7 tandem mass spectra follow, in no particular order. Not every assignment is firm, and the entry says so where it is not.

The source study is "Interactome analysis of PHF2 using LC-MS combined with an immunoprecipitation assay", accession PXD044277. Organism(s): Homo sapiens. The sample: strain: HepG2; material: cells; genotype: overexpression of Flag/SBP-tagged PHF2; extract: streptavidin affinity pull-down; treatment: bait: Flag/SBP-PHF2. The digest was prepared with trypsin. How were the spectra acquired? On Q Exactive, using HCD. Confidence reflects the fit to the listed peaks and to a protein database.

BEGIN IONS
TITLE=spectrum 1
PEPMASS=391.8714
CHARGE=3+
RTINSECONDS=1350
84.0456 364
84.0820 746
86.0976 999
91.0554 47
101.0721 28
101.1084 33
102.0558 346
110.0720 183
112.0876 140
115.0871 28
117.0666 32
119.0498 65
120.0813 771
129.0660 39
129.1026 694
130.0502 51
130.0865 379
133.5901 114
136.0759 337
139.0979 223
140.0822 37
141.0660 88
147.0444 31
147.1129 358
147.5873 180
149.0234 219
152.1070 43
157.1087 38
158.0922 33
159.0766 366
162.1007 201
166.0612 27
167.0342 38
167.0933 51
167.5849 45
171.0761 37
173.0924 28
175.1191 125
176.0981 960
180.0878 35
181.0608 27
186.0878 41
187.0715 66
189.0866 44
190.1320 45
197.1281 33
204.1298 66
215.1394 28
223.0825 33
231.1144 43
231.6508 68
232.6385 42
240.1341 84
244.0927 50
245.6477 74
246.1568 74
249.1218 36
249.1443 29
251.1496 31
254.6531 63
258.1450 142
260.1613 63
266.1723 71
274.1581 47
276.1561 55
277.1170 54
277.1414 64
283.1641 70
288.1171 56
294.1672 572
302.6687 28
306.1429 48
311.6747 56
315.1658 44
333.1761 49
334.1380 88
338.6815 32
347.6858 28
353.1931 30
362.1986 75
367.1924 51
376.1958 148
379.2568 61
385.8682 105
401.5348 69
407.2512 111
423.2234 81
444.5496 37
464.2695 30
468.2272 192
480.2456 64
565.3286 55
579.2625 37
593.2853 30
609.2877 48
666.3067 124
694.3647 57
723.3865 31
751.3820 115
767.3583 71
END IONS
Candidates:
1) RHLTGEFE[Carbamidomethyl]K (toss-up)
2) RHLTGE[Carbamidomethyl]FEK (long shot)
Localization is not certain.
Fragment matches for the first candidate: [(84.0456, "E-18 immonium"), (84.0820, "K-17 immonium"), (86.0976, "L/I immonium"), (101.1084, "K immonium"), (102.0558, "E immonium"), (110.0720, "H immonium"), (112.0876, "R-17 immonium"), (120.0813, "F immonium"), (129.1026, "y1-18"), (130.0865, "y1-17"), (147.1129, "y1"), (147.5873, "b2^2+"), (167.0933, "y2^2+"), (204.1298, "b3^2+"), (245.6477, "b4-18^2+"), (254.6531, "b4^2+"), (266.1723, "a2"), (274.1581, "b5-18^2+"), (276.1561, "b2-18"), (277.1414, "b2-17"), (283.1641, "b5^2+"), (288.1171, "int TGE"), (294.1672, "b2"), (315.1658, "y2-18"), (333.1761, "y2"), (334.1380, "int GEF"), (338.6815, "b6-18^2+"), (347.6858, "b6^2+"), (379.2568, "a3"), (385.8682, "prec-18^3+"), (407.2512, "b3"), (480.2456, "y3"), (609.2877, "y4"), (666.3067, "y5"), (694.3647, "b6"), (767.3583, "y6")]

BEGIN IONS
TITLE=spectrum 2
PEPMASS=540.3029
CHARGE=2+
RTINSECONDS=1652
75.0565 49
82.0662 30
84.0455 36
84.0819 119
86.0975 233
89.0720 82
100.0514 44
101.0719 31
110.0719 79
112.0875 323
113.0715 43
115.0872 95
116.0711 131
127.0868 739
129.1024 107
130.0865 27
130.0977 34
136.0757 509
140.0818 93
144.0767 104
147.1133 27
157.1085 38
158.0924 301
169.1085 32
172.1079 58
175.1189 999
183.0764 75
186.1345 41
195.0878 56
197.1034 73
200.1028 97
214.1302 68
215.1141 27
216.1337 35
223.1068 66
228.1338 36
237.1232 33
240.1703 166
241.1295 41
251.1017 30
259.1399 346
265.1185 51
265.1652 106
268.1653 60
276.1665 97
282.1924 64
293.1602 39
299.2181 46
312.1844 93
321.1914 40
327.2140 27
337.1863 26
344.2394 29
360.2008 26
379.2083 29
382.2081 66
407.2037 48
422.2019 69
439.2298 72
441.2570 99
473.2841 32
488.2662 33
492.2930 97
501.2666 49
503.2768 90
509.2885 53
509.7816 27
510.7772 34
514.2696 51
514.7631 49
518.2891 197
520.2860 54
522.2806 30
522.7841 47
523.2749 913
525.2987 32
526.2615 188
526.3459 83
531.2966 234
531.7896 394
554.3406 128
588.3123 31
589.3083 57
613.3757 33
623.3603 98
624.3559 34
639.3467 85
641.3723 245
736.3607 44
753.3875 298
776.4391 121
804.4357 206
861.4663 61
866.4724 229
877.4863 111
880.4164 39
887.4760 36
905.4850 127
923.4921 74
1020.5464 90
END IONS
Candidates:
1) [Carbamidomethyl]-RLNISYTR (very likely)
Modified residues: carbamidomethylation on the N-terminus | Monoisotopic mass: 1078.5883 Da | Bonds covered: 7 of 7
Fragment matches: [(86.0975, "L/I immonium"), (112.0875, "R-17 immonium"), (136.0757, "Y immonium"), (157.1085, "y1-18"), (158.0924, "y1-17"), (175.1189, "y1"), (186.1345, "a1"), (214.1302, "b1"), (223.1068, "int SY-28"), (228.1338, "int LN"), (237.1232, "int YT-28"), (251.1017, "int SY"), (259.1399, "y2-17"), (265.1185, "int YT"), (276.1665, "y2"), (299.2181, "a2"), (312.1844, "b5-18^2+"), (321.1914, "b5^2+"), (327.2140, "b2"), (422.2019, "y3-17"), (439.2298, "y3"), (441.2570, "b3"), (526.2615, "y4"), (526.3459, "a4"), (531.2966, "prec-18^2+"), (531.7896, "prec-17^2+"), (554.3406, "b4"), (613.3757, "a5"), (623.3603, "b5-18"), (639.3467, "y5"), (641.3723, "b5"), (736.3607, "y6-17"), (753.3875, "y6"), (776.4391, "a6"), (804.4357, "b6"), (866.4724, "y7"), (877.4863, "a7"), (887.4760, "b7-18"), (905.4850, "b7")]

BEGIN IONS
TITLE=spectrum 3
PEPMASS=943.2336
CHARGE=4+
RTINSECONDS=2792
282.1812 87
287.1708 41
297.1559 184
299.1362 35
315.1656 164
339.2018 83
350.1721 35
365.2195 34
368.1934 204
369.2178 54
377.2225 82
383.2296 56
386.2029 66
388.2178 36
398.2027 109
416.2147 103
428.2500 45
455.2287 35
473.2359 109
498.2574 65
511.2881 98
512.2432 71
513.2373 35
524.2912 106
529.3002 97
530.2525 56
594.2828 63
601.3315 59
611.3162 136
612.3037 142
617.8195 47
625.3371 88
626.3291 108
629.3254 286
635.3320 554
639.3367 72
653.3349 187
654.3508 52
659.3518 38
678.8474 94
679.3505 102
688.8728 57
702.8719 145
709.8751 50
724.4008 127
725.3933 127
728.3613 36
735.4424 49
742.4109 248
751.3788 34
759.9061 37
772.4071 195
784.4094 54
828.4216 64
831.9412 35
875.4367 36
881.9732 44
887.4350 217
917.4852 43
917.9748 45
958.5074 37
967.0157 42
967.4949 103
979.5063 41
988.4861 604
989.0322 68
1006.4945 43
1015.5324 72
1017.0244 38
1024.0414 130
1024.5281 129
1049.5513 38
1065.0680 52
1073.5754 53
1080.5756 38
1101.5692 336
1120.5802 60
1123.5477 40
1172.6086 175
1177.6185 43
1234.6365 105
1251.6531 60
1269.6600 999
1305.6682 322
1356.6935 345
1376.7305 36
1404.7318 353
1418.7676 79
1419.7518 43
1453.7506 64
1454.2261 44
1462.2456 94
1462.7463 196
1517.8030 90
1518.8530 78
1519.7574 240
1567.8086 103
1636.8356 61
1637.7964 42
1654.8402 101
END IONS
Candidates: unknown

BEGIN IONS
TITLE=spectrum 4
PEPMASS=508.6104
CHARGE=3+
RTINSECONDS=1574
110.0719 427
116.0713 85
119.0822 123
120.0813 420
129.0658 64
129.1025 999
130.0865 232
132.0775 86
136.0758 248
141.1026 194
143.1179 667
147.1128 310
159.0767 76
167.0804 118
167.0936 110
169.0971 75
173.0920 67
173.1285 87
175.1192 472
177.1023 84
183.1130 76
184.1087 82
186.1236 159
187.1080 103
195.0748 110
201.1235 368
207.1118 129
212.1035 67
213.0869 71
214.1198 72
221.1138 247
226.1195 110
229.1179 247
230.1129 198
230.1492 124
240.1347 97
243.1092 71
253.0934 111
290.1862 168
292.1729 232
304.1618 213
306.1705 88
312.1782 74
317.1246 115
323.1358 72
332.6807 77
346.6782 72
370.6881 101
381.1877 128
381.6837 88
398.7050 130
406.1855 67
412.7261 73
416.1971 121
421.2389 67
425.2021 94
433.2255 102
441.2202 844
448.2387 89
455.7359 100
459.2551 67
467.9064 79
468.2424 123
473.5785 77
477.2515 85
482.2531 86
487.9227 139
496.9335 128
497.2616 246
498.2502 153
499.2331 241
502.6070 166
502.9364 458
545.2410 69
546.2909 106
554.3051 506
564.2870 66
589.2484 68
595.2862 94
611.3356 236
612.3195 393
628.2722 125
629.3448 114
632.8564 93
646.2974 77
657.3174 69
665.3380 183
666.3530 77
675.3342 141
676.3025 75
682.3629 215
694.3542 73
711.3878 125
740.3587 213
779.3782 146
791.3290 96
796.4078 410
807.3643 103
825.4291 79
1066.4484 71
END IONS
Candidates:
1) QMK[Carbamidomethyl]ALVNQLHER (toss-up)
2) [Carbamidomethyl]-QMKALVNQLHER (long shot)
3) QM[Carbamidomethyl]KALVNQLHER (long shot)
Localization is not certain.
Fragment matches for the first candidate: [(110.0719, "H immonium"), (175.1192, "y1"), (221.1138, "y3^2+"), (304.1618, "y2"), (306.1705, "b5-18^2+"), (332.6807, "y5-18^2+"), (398.7050, "y6^2+"), (412.7261, "b7-18^2+"), (441.2202, "y3"), (448.2387, "y7^2+"), (477.2515, "b8-17^2+"), (498.2502, "b4-18"), (499.2331, "b4-17"), (502.6070, "prec-18^3+"), (502.9364, "prec-17^3+"), (554.3051, "y4"), (611.3356, "b5-18"), (612.3195, "b5-17"), (629.3448, "b5"), (632.8564, "y10^2+"), (665.3380, "y5-17"), (666.3530, "b11-18^2+"), (682.3629, "y5"), (711.3878, "b6-17"), (779.3782, "y6-17"), (796.4078, "y6"), (825.4291, "b7-17")]

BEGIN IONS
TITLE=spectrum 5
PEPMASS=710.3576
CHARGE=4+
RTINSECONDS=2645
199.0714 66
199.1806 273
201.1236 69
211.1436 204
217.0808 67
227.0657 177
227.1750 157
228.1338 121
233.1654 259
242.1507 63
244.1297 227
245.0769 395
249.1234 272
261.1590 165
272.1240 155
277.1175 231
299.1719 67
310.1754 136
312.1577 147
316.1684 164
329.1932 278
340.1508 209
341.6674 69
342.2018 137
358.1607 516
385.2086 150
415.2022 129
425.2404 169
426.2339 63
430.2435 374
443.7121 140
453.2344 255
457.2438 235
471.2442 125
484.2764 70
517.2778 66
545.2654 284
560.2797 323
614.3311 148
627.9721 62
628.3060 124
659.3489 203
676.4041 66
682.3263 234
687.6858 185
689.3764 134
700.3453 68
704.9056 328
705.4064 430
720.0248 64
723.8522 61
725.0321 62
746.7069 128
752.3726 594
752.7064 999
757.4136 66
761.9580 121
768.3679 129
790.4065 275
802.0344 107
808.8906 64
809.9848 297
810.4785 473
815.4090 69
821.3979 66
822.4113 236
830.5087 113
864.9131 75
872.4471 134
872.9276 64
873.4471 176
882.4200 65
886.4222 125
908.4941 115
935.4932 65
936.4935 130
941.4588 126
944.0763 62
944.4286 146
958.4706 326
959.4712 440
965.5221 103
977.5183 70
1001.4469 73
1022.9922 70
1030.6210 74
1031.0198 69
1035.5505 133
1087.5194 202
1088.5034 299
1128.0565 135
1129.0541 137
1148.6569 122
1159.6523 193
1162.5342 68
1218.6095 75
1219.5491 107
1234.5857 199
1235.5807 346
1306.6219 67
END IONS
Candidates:
1) EDLLLPIYHQVAVQFAD[Carbamidomethyl]FHDTPGR (long shot)
2) EDLLLPIYHQVAVQFADFH[Carbamidomethyl]DTPGR (long shot)
Localization is not certain.
Fragment matches for the first candidate: [(217.0808, "a2"), (227.0657, "b2-18"), (245.0769, "b2"), (299.1719, "int QVA"), (329.1932, "y3"), (340.1508, "b3-18"), (341.6674, "y6^2+"), (342.2018, "int DLL"), (358.1607, "b3"), (415.2022, "y7^2+"), (430.2435, "y4"), (453.2344, "b4-18"), (471.2442, "b4"), (545.2654, "y5"), (627.9721, "y16^3+"), (628.3060, "y16^3+ M+1"), (682.3263, "y6"), (720.0248, "y18^3+"), (723.8522, "y12^2+"), (752.3726, "y19^3+"), (752.7064, "y19^3+ M+1"), (808.8906, "y14^2+"), (872.9276, "y15^2+"), (941.4588, "y16^2+"), (1001.4469, "y8"), (1022.9922, "y17^2+"), (1128.0565, "y19^2+"), (1219.5491, "y10")]

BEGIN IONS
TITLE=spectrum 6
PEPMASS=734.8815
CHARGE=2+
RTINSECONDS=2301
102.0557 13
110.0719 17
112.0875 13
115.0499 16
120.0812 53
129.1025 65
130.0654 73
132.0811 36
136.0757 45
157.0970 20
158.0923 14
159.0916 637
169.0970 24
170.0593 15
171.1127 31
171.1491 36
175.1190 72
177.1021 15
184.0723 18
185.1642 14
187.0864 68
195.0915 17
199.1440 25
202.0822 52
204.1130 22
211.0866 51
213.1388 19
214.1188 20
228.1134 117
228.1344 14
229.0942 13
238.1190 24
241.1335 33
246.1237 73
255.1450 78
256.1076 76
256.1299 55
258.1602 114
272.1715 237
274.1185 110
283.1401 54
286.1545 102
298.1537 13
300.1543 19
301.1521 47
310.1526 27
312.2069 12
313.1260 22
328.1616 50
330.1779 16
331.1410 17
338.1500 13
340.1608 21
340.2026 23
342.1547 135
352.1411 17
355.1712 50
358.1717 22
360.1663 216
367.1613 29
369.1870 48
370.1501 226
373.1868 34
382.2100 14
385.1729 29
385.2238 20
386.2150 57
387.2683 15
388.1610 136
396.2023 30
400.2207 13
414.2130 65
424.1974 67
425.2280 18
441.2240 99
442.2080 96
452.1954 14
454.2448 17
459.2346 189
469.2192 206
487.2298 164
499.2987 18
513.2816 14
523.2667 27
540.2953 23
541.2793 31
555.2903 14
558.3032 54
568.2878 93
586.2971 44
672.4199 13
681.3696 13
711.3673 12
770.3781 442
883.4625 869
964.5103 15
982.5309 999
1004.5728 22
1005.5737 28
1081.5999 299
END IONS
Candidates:
1) GGSWVVID[Dehydrated]SSINPR (likely)
2) GGSWVVIDSS[Dehydrated]INPR (long shot)
3) GGSWVVIDS[Dehydrated]SINPR (long shot)
Localization is not certain.
Fragment matches for the first candidate: [(112.0875, "R-17 immonium"), (115.0499, "b2"), (158.0923, "y1-17"), (159.0916, "W immonium"), (171.1491, "int VV-28"), (175.1190, "y1"), (184.0723, "b3-18"), (199.1440, "int VV"), (202.0822, "b3"), (228.1344, "int IN"), (246.1237, "int SW-28"), (255.1450, "y2-17"), (256.1076, "int SW-18"), (258.1602, "int WV-28"), (272.1715, "y2"), (274.1185, "int SW"), (286.1545, "int WV"), (331.1410, "int GSW"), (360.1663, "a4"), (369.1870, "y3-17"), (370.1501, "b4-18"), (373.1868, "int SWV"), (385.1729, "int ID[Dehydrated]SS"), (385.2238, "int WVV"), (386.2150, "y3"), (388.1610, "b4"), (459.2346, "a5"), (469.2192, "b5-18"), (487.2298, "b5"), (499.2987, "y4"), (558.3032, "a6"), (568.2878, "b6-18"), (586.2971, "b6"), (681.3696, "b7-18"), (770.3781, "y7"), (883.4625, "y8"), (982.5309, "y9"), (1081.5999, "y10")]

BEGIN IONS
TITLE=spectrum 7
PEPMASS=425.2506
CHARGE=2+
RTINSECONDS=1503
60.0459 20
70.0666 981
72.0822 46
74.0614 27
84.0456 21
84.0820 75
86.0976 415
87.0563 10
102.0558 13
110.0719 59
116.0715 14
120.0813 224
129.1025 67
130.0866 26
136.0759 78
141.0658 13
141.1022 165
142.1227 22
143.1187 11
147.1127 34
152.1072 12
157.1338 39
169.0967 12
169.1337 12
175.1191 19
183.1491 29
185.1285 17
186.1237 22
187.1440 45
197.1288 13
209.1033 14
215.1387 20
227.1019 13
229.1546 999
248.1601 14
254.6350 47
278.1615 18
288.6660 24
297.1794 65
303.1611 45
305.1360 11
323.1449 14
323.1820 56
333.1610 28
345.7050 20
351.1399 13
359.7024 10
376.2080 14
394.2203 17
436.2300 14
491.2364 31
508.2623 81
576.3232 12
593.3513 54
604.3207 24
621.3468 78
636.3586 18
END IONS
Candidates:
1) KH[Carbamidomethyl]ANIPL (toss-up)
2) K[Carbamidomethyl]HANIPL (long shot)
3) [Carbamidomethyl]-KHANIPL (long shot)
Localization is not certain.
Fragment matches for the first candidate: [(70.0666, "P immonium"), (84.0820, "K-17 immonium"), (86.0976, "L/I immonium"), (87.0563, "N immonium"), (110.0719, "H immonium"), (229.1546, "y2"), (254.6350, "b4^2+"), (323.1820, "b2"), (359.7024, "b6^2+"), (376.2080, "b3-18"), (394.2203, "b3"), (491.2364, "b4-17"), (508.2623, "b4"), (593.3513, "a5"), (604.3207, "b5-17"), (621.3468, "b5")]